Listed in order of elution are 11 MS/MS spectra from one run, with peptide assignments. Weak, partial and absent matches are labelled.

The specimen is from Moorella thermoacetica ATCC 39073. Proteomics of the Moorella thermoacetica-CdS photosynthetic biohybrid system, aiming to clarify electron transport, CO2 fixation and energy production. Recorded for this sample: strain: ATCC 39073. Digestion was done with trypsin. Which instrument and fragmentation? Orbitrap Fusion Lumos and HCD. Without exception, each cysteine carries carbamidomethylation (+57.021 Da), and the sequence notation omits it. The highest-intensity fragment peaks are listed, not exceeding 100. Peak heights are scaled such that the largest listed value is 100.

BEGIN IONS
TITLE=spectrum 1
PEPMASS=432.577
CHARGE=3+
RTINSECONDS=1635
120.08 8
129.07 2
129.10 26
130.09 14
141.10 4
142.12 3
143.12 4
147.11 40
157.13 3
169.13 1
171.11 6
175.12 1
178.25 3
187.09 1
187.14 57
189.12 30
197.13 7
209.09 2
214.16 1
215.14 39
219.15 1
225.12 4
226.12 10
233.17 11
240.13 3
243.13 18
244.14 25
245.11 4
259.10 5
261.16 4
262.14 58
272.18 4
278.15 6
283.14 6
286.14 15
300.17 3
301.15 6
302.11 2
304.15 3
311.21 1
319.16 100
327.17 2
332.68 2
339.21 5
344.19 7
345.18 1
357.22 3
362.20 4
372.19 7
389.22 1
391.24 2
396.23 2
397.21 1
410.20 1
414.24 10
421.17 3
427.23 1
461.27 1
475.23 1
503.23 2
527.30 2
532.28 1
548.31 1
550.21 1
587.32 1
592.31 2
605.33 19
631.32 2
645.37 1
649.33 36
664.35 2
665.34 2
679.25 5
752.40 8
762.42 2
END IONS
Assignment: unidentified
Precursor neutral mass: 1294.709 Da

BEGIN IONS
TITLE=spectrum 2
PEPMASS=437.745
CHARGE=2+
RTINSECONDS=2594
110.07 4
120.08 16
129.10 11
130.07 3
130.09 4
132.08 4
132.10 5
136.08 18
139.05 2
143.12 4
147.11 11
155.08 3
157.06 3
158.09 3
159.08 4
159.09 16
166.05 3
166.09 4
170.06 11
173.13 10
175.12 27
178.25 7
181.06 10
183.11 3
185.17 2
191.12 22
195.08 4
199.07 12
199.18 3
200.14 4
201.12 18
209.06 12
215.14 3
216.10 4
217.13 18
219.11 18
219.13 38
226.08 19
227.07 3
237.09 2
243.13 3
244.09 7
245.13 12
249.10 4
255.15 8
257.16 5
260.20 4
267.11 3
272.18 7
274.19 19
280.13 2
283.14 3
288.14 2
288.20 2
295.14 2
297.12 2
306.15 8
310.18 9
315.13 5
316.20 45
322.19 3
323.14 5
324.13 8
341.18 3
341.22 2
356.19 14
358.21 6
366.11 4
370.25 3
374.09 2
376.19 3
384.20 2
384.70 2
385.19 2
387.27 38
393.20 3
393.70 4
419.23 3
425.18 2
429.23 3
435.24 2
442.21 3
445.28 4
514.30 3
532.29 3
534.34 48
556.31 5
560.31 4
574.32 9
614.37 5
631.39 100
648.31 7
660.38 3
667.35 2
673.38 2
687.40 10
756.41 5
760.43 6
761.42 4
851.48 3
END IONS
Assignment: ENPFIVR, probability 0.90
Chemical formula: C40H63N11O11 | Theoretical neutral mass: 873.4709 Da | Precursor neutral mass: 873.475 Da
Annotation:
* 120.08 = imm. F
* 158.09 = y1-NH3
* 175.12 = y1
* 216.10 = a2
* 217.13 = int(PF-CO)
* 226.08 = b2-H2O
* 227.07 = b2-NH3
* 244.09 = b2
* 245.13 = int(PF)
* 257.16 = y2-NH3
* 274.19 = y2
* 316.20 = y5^2
* 323.14 = b3-H2O
* 358.21 = int(PFI)
* 370.25 = y3-NH3
* 387.27 = y3
* 429.23 = p-NH3^2
* 534.34 = y4
* 614.37 = y5-NH3
* 631.39 = y5

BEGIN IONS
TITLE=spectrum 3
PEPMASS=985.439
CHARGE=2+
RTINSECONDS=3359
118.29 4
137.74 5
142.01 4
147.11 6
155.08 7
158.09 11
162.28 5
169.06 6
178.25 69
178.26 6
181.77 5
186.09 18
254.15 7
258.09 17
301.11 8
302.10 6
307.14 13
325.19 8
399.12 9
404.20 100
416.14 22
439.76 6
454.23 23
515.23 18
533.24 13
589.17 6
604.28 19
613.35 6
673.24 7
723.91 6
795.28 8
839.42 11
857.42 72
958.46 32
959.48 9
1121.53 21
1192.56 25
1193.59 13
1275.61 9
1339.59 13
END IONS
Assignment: NADDLTM[Oxidation]AYTPGVAEPCK at M+1, probability 0.99
Chemical formula: C82H129N21O31S2 | Theoretical neutral mass: 1967.8605 Da | Precursor neutral mass: 1968.863 Da (M+1 peak)
Annotation:
* 147.11 = y1
* 155.08 = int(PG)
* 158.09 = a2
* 169.06 = b2-NH3
* 186.09 = b2
* 254.15 = int(PGV)
* 258.09 = int(PC)
* 301.11 = b3
* 302.10 = int(ADD)
* 307.14 = y2
* 325.19 = int(PGVA)
* 399.12 = b4-NH3
* 404.20 = y3
* 416.14 = b4
* 454.23 = int(PGVAE)
* 515.23 = y4-H2O
* 533.24 = y4
* 604.28 = y5
* 839.42 = y8-H2O
* 857.42 = y8
* 958.46 = y9
* 1121.53 = y10
* 1192.56 = y11
* 1275.61 = y12-CH4SO
* 1339.59 = y12

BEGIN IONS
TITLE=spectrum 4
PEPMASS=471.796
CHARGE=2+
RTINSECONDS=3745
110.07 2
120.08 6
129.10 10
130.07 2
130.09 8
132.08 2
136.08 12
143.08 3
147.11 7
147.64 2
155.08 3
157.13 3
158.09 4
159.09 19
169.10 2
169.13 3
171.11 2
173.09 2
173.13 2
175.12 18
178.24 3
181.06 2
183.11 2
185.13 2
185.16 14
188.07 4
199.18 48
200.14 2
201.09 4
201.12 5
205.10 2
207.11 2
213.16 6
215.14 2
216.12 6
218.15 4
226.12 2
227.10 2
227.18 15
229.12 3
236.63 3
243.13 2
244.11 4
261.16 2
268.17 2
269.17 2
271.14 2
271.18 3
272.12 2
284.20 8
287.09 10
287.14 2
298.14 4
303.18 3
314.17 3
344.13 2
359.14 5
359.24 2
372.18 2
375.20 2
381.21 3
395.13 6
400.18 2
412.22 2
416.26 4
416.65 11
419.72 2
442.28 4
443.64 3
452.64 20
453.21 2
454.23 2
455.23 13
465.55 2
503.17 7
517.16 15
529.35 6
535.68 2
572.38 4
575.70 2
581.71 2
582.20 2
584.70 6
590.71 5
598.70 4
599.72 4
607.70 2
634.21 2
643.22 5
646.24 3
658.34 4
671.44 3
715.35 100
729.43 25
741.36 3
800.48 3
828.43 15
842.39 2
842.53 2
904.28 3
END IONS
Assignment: VLAELLAGR at M+1, probability 0.90
Chemical formula: C42H76N12O12 | Theoretical neutral mass: 940.5706 Da | Precursor neutral mass: 941.577 Da (M+1 peak)
Annotation:
* 158.09 = y1-NH3
* 175.12 = y1
* 185.16 = a2
* 213.16 = b2
* 284.20 = b3
* 303.18 = y3
* 416.26 = y4
* 529.35 = y5
* 729.43 = y7

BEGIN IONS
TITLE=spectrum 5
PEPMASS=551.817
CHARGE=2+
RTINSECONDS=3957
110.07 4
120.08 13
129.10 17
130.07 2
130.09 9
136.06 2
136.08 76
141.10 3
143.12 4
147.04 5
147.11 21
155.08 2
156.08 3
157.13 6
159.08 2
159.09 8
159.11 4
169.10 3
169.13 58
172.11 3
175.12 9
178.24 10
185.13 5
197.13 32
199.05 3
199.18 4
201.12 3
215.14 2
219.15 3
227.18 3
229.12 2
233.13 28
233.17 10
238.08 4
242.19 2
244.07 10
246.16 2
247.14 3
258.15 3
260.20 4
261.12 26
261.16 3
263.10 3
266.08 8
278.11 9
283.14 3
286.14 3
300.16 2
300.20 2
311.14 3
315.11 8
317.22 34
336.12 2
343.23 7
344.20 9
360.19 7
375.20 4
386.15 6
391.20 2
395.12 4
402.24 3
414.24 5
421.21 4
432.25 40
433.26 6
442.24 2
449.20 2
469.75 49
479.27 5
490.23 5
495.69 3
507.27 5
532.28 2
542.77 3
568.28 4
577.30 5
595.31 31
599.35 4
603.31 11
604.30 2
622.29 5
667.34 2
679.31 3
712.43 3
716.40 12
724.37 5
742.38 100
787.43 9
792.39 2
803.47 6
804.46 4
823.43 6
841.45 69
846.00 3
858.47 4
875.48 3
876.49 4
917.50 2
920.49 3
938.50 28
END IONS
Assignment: no confident match
Precursor neutral mass: 1101.619 Da

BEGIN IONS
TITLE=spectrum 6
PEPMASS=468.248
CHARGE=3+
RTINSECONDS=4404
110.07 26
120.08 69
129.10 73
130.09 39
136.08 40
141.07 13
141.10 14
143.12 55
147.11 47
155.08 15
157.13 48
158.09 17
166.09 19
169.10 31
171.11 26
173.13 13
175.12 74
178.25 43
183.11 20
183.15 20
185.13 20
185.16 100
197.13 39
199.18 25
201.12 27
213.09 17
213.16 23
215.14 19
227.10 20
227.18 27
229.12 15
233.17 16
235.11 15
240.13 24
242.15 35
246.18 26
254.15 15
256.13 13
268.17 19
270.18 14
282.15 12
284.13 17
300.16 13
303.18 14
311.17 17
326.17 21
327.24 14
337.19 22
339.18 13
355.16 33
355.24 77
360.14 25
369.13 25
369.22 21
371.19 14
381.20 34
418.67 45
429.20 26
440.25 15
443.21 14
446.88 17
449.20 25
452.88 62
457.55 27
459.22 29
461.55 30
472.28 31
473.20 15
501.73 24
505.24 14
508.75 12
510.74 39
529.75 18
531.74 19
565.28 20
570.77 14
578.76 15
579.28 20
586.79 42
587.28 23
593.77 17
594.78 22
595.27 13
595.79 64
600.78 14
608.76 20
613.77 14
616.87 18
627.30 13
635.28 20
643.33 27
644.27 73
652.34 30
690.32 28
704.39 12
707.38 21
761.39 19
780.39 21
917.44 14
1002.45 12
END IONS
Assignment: VLGLPDGVAAPEVK plus a calcium ion in place of two protons (+37.947 Da), site not determined, probability 0.90
Precursor neutral mass: 1401.722 Da
Annotation:
* 129.10 = y1-H2O
* 130.09 = y1-NH3
* 147.11 = y1
* 185.16 = a2
* 213.16 = b2
* 240.13 = int(AAP)
* 242.15 = int(VAA)
* 246.18 = y2
* 268.17 = int(GLP)
* 270.18 = b3
* 326.17 = int(PEV)
* 472.28 = y4
* 501.73 = y10-H2O^2
* 510.74 = y10^2
* 586.79 = y12-H2O^2
* 587.28 = y12-NH3^2
* 595.79 = y12^2
* 643.33 = y13-H2O^2
* 652.34 = y13^2
* 690.32 = b7
* 1002.45 = y10-H2O

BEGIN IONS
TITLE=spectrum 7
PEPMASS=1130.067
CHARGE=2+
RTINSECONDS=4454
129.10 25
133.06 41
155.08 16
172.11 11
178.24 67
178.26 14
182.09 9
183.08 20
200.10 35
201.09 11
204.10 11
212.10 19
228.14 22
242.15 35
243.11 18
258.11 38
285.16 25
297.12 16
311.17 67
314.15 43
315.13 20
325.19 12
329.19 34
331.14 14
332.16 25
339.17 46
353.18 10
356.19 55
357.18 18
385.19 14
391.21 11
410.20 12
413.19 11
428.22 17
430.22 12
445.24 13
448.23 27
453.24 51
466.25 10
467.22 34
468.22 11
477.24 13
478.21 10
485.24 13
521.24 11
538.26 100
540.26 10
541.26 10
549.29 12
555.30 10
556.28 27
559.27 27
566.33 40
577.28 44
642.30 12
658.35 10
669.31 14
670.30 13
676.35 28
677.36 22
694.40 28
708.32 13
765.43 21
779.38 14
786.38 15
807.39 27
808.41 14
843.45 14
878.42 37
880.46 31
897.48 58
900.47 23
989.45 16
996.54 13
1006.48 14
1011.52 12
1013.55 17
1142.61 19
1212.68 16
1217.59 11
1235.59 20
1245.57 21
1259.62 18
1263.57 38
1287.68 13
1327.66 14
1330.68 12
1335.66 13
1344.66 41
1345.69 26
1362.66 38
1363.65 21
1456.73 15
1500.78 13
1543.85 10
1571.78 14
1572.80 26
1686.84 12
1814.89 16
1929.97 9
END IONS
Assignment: EAGVQAMVEGPGHVPLNQIQAN, probability 0.99
Chemical formula: C96H155N29O32S | Theoretical neutral mass: 2258.1114 Da | Precursor neutral mass: 2258.119 Da | Cleavage: one end was not made by the enzyme
Annotation:
* 133.06 = y1
* 183.08 = b2-H2O
* 201.09 = b2
* 204.10 = y2
* 212.10 = int(GPG)
* 228.14 = int(AGV)
* 258.11 = b3
* 285.16 = int(GVQ)
* 314.15 = y3-H2O
* 315.13 = y3-NH3
* 325.19 = int(PLN)
* 329.19 = a4
* 332.16 = y3
* 339.17 = b4-H2O
* 356.19 = int(LNQ)
* 357.18 = b4
* 391.21 = int(PGHV)
* 428.22 = y4-NH3
* 445.24 = y4
* 467.22 = b5-H2O
* 468.22 = b5-NH3
* 485.24 = b5
* 538.26 = b6-H2O
* 556.28 = b6
* 566.33 = int(PLNQI)
* 669.31 = b7-H2O
* 670.30 = b7-NH3
* 694.40 = int(PLNQIQ)
* 786.38 = b8
* 880.46 = y8-NH3
* 897.48 = y8
* 996.54 = y9
* 1235.59 = a13
* 1245.57 = b13-H2O
* 1263.57 = b13
* 1287.68 = y12
* 1327.66 = y13-NH3
* 1344.66 = b14-H2O
* 1362.66 = b14
* 1456.73 = y14-NH3
* 1572.80 = b16
* 1686.84 = b17
* 1814.89 = b18

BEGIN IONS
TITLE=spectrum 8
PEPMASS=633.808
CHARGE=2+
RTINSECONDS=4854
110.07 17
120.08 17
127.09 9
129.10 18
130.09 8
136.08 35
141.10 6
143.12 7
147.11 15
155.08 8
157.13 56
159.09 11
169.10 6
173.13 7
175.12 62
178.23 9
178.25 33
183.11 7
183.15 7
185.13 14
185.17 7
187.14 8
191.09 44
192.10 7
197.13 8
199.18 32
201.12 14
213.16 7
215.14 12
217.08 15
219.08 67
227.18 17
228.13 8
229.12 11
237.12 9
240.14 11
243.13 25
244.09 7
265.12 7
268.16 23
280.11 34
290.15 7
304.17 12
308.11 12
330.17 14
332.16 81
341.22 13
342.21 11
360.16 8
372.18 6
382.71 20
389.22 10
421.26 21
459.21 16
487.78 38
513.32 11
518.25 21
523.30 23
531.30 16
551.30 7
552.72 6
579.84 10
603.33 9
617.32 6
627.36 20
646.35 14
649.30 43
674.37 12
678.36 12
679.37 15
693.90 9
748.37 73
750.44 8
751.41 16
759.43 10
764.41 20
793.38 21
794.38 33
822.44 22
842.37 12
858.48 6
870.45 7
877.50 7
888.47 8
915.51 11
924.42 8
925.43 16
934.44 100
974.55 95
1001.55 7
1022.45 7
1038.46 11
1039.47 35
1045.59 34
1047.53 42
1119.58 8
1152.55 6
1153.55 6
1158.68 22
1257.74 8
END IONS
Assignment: M[Oxidation]ALWVMEVDR at M+1, probability 0.99
Chemical formula: C55H88N14O16S2 | Theoretical neutral mass: 1264.5944 Da | Precursor neutral mass: 1265.601 Da (M+1 peak)
Annotation:
* 155.08 = b2-CH4SO
* 159.09 = imm. W
* 175.12 = y1
* 191.09 = a2
* 219.08 = b2
* 268.16 = b3-CH4SO
* 290.15 = y2
* 304.17 = a3
* 332.16 = b3
* 360.16 = int(VME)
* 389.22 = y3
* 459.21 = y7-NH3^2
* 617.32 = b5
* 649.30 = y5
* 748.37 = y6
* 934.44 = y7
* 1047.53 = y8

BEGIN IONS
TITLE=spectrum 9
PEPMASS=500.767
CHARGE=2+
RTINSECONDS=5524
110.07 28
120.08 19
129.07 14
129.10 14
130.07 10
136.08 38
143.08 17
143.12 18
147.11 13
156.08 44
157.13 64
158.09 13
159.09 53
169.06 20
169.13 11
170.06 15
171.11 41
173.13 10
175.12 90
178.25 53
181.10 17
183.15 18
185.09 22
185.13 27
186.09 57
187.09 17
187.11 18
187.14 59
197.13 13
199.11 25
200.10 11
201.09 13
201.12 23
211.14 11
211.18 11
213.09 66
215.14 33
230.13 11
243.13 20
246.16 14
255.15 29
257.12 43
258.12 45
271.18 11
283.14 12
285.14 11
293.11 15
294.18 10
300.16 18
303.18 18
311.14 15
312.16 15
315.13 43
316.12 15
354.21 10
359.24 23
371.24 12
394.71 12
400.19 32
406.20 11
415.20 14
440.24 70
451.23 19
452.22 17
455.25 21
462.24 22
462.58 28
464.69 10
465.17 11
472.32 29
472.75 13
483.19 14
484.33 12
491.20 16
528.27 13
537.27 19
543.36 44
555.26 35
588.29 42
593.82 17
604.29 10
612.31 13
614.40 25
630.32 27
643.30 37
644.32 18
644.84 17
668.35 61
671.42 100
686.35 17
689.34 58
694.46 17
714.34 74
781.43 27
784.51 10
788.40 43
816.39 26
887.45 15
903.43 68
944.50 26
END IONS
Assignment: LAWEVFVH, probability 0.65
Precursor neutral mass: 999.519 Da
Annotation:
* 110.07 = imm. H
* 120.08 = imm. F
* 156.08 = y1
* 157.13 = a2
* 159.09 = imm. W
* 185.13 = b2
* 255.15 = y2
* 612.31 = y5-H2O
* 630.32 = y5
* 816.39 = y6
* 887.45 = y7

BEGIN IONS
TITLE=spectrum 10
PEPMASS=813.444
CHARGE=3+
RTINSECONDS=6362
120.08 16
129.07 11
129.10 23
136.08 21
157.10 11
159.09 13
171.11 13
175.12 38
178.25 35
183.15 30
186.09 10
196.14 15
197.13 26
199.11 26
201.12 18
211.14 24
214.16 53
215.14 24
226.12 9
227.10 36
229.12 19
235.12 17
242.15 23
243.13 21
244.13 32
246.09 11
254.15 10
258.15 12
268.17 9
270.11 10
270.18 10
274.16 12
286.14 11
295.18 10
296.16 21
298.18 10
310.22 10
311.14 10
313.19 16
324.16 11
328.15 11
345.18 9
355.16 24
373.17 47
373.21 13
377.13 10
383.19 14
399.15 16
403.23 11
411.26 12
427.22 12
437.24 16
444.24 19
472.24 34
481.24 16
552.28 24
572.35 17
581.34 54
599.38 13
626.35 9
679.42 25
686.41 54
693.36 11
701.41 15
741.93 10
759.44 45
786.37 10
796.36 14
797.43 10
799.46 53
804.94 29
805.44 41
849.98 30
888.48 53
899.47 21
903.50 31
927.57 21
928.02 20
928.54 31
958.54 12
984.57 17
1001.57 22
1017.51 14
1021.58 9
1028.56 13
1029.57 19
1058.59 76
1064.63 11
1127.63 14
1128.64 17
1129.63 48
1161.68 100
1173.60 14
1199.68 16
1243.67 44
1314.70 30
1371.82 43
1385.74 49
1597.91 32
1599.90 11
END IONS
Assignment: ALEEPLRQ[Deamidated]IAANAGLEGSVIVER at M+2, probability 0.70; ALEEPLRQIAANAGLEGSVIVER at M+3, probability 0.15; ALEEPLRQIAAN[Deamidated]AGLEGSVIVER at M+2, probability 0.05
The extra dalton could be deamidation or an isotope peak.
Precursor neutral mass: 2437.310 Da (M+2 peak)
Annotation under the best match:
* 175.12 = y1
* 226.12 = int(GSV-H2O)
* 242.15 = int(AGL)
* 244.13 = int(GSV)
* 296.16 = b3-H2O
* 403.23 = y3
* 693.36 = y14^2
* 759.44 = y7
* 805.44 = y16-H2O^2
* 888.48 = y8
* 1001.57 = y9
* 1058.59 = y10
* 1129.63 = y11
* 1243.67 = y12
* 1314.70 = y13
* 1385.74 = y14

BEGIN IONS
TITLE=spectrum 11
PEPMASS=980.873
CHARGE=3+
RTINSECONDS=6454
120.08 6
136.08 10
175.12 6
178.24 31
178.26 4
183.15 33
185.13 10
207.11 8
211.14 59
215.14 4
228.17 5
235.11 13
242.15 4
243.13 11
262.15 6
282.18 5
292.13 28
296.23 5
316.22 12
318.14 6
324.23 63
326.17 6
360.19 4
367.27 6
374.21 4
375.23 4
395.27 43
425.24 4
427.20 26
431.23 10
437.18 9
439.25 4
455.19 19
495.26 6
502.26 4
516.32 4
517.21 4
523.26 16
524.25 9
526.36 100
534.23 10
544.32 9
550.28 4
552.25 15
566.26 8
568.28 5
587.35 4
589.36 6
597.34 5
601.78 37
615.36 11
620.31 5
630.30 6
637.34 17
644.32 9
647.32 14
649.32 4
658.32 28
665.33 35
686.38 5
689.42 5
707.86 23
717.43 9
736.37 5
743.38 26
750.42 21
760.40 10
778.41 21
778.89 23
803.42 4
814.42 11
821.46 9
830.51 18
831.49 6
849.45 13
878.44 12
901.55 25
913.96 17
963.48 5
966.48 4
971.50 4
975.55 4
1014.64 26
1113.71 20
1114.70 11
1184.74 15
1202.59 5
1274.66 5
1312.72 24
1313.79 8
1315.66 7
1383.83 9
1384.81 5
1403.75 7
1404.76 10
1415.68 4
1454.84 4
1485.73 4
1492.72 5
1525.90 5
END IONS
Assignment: TSHGASPHLGADAIVAAAQAVLALQTIISR at M+1, probability 0.99
Chemical formula: C128H215N39O40 | Theoretical neutral mass: 2938.5989 Da | Precursor neutral mass: 2939.597 Da (M+1 peak)
Annotation:
* 175.12 = y1
* 242.15 = int(LGA)
* 262.15 = y2
* 375.23 = y3
* 566.26 = b12^2
* 589.36 = y5
* 601.78 = b13^2
* 649.32 = b14-H2O^2
* 658.32 = b14^2
* 707.86 = b15^2
* 717.43 = y6
* 743.38 = b16^2
* 778.89 = b17^2
* 814.42 = b18^2
* 830.51 = y7
* 878.44 = b19^2
* 901.55 = y8
* 913.96 = b20^2
* 963.48 = b21^2
* 1014.64 = y9
* 1113.71 = y10
* 1184.74 = y11
* 1274.66 = b27-NH3^2
* 1315.66 = b14
* 1383.83 = y13
* 1454.84 = y14
* 1485.73 = b16
* 1525.90 = y15